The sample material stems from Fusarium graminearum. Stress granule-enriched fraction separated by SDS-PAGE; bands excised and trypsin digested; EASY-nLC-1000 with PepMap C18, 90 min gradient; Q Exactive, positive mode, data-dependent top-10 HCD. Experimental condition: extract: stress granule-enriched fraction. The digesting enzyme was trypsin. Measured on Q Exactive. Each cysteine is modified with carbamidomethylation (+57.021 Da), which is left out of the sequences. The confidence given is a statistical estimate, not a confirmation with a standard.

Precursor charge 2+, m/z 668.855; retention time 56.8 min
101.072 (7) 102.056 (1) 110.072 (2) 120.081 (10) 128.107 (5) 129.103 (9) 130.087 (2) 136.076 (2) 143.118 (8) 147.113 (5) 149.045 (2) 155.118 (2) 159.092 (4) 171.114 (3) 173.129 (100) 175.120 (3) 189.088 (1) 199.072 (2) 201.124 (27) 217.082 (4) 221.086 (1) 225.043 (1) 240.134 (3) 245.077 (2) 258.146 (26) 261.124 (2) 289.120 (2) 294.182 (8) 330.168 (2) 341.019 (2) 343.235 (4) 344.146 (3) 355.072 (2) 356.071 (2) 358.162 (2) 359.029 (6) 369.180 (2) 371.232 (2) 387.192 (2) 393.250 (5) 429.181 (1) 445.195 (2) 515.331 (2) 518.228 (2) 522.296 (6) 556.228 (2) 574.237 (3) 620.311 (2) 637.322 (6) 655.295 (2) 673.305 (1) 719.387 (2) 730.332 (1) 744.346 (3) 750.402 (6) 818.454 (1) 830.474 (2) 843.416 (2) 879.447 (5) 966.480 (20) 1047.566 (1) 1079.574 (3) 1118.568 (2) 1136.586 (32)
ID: TVGLSELN(deam)EVFK
Probability correct: 99%
PTMs: deamidation on N8 | Theoretical neutral mass: 1335.6922 Da | Matched intensity: 80% | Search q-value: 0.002 | Protein match: alcohol dehydrogenase (FUG_LOCUS474722, A0A2H3HJW1) | Protein's organism: Gibberella zeae | Observed mass: 1335.695 Da | Residues the ladder does not order: T1-V2
Assigned peaks:
- y1, 147.113
- y2, 294.182
- y3, 393.250
- y4, 522.296
- y5, 637.322
- y6, 750.402
- y7, 879.447
- y8, 966.480
- y9, 1079.574
- y10, 1136.586
- b2, 201.124
- b3, 258.146
- b4, 371.232
- y1-H2O, 129.103
- y1-NH3, 130.087
- y10-H2O, 1118.568
- b3-H2O, 240.134
- a2, 173.129
- a4, 343.235
- int GL-CO, 143.118
- int GL, 171.114
- int SE-CO, 189.088
- int SE-H2O, 199.072
- int SE, 217.082
- int N(deam)E, 245.077
- int LSE, 330.168
- int N(deam)EV, 344.146
- int ELN(deam), 358.162
- int SELN(deam), 445.195
- E immonium, 102.056
- F immonium, 120.081